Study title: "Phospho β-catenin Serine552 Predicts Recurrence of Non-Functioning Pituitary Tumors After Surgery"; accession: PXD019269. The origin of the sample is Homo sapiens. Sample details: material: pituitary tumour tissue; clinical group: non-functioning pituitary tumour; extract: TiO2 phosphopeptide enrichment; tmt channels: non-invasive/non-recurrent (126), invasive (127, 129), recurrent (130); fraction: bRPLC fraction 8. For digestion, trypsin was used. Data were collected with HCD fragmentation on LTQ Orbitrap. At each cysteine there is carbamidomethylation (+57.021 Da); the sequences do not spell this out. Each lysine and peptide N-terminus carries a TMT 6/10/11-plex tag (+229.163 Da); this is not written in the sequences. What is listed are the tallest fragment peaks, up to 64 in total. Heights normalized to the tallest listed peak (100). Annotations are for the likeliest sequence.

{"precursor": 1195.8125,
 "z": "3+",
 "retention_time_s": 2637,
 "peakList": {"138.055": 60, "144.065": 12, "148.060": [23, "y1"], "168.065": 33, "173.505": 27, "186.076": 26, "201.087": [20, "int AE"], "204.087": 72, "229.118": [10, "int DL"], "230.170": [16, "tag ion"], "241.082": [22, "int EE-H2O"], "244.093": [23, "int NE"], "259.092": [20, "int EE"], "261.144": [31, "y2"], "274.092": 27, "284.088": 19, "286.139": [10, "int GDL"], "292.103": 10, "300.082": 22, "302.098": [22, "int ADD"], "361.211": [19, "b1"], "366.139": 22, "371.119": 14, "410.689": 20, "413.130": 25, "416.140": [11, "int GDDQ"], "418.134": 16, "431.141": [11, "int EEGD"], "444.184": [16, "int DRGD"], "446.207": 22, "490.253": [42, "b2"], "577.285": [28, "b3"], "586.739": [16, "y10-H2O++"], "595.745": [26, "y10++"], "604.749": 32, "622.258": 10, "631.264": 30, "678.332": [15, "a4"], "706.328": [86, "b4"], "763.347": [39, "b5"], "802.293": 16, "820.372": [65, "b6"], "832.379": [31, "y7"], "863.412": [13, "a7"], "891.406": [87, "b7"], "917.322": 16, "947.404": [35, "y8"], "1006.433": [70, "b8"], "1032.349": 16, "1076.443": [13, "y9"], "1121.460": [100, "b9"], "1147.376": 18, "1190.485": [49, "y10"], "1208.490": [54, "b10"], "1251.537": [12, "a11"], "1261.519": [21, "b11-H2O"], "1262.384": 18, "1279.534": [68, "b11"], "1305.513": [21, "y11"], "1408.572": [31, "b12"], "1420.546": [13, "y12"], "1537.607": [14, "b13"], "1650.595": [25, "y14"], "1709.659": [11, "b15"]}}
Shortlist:
1) MESEGGADDSAEEGDLLDDDDNEDRGDDQLE (prob. 0.99)
Molecular formula: C136[13C]4H214N37[15N]O70S
Theoretical neutral mass: 3584.4179 Da
Precursor mass error: -0.6 ppm
Intensity explained: 68%
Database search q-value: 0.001
Protein: Heterogeneous nuclear ribonucleoproteins C1/C2 (HNRNPC, P07910)
Species: Homo sapiens
Peptide ends: one end was not made by the enzyme
Residues the ladder does not order: G14-D15, R25-Q29